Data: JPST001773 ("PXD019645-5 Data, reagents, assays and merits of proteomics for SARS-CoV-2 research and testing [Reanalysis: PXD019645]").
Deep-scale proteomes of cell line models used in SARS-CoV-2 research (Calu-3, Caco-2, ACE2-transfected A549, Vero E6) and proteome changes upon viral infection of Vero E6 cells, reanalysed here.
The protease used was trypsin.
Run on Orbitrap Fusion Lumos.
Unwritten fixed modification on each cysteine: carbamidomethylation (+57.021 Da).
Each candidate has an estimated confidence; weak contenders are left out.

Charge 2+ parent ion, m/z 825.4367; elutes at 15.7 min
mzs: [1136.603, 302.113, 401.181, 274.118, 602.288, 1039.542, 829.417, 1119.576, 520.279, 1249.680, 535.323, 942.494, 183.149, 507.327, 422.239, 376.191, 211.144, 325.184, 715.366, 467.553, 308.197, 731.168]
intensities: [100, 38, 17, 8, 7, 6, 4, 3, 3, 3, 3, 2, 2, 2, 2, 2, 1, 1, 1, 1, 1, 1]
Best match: DWVIPPINLPENSR
Conf.: near certain, 99%
PTMs: none
Elemental formula: C75H116N20O22
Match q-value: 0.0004
Neutral mass: 1648.859 Da
What each peak is: 376.191 [y3]; 602.288 [y5]; 715.366 [y6]; 829.417 [y7]; 942.494 [y8]; 1039.542 [y9]; 520.279 [y9(2+)]; 1136.603 [y10]; 1249.680 [y11]; 302.113 [b2]; 401.181 [b3]; 1119.576 [y10-NH3]; 274.118 [a2]; 183.149 [int IP-CO]; 211.144 [int IP]; 308.197 [int IPP]; 325.184 [int PIN]; 422.239 [int PPIN]; 535.323 [int PPINL]